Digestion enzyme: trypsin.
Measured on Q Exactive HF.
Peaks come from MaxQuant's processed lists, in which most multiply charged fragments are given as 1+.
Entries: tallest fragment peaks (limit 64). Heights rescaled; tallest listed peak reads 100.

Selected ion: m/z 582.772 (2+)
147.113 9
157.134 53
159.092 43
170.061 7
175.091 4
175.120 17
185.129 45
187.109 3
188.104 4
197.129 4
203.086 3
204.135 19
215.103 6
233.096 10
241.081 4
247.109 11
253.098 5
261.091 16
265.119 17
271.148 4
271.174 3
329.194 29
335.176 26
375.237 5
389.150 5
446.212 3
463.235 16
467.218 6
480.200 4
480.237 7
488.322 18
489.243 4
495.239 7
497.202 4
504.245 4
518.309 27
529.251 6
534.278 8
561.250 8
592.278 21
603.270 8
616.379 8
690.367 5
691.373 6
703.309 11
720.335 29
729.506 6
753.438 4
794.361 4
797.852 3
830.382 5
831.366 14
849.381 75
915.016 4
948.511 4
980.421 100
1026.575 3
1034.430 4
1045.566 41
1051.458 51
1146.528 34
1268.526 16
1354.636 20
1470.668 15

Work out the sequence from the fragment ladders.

The neutral mass is 1163.529 Da for the 2+ precursor at m/z 582.772.

Beginning at water plus a proton (19.018), read the y ions from the C-terminus:
y1 147.113: +128.095 = K
y2 204.135: +57.022 = G
y3 335.176: +131.041 = M
y4 463.235: +128.059 = Q
y5 592.278: +129.043 = E
y6 720.335: +128.057 = Q
y7 849.381: +129.046 = E
y8 980.421: +131.040 = M
y9 1051.458: +71.037 = A
From the last y ion up to MH+: 113.08 = L/I

In the b series, reading runs from the N-terminus and begins at a proton (1.007):
b2 185.129: +184.122 = possibly A + L/I
b? 830.382: +645.253 = a gap that this step does not resolve
Delta (MH+ - H2O - last b): 316.14 = a gap that this step does not resolve

Record: peptide LAMEQEQMGK, matched; mass 1163.531 Da, calculated. The masses do not tell L from I, so that choice is not read from the ladders.

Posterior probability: 99%
Peak annotations:
- y1, 147.113
- y2, 204.135
- y3, 335.176
- y4, 463.235
- y5, 592.278
- y6, 720.335
- y7, 849.381
- y8, 980.421
- y9, 1051.458
- b2, 185.129
- b7, 830.382
- y2-NH3, 187.109
- y4-NH3, 446.212
- y6-NH3, 703.309
- y7-H2O, 831.366
- y9-NH3, 1034.430
- a2, 157.134
- int AM-CO, 175.091
- int AM, 203.086
- int ME-CO, 233.096
- int ME, 261.091
- int MEQ, 389.150